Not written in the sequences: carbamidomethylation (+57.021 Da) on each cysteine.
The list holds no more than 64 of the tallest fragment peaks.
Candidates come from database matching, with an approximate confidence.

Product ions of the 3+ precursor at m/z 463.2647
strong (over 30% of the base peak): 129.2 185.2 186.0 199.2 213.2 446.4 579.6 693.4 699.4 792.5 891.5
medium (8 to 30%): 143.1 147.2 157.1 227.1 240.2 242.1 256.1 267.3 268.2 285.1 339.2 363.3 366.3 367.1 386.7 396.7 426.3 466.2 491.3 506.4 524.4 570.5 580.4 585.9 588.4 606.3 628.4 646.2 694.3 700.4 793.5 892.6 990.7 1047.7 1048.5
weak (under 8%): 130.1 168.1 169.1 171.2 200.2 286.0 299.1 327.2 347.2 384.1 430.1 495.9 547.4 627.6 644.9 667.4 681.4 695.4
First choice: VLQGVVVSDKTDK [99%]
Modified residues: none | Molecular formula: C60H106N16O21 | Monoisotopic mass: 1386.7718 Da | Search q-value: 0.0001 | Protein: Small ribosomal subunit protein uS17 (rpsQ, A9W4R0) | Protein positions: 5-17 | Residues whose order the peaks leave open: T11-D12
Fragment ions: 185.2 [a2], 693.4 [y6], 792.5 [y7], 213.2 [b2], 891.5 [y8], 129.2 [y1-18], 446.4 [y8^2+], 524.4 [y10^2+], 491.3 [y4], 1047.7 [y10], 396.7 [y7^2+], 588.4 [y11^2+ or y5-18], 147.2 [y1], 363.3 [y3], 892.6 [y8 M+1], 694.3 [y6 M+1], 793.5 [y7 M+1], 606.3 [y5], 1048.5 [y10 M+1], 990.7 [y9], 644.9 [y12^2+], 171.2 [b3^2+], 495.9 [y9^2+], 347.2 [y6^2+]

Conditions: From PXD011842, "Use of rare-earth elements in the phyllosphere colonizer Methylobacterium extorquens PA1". This one is from Methylorubrum extorquens PA1. The sample: strain: PA1; material: bacterial cells. Protease used: trypsin. Instrument and fragmentation method: Orbitrap Fusion, HCD. The fragment scans are low resolution (about ±0.5 m/z).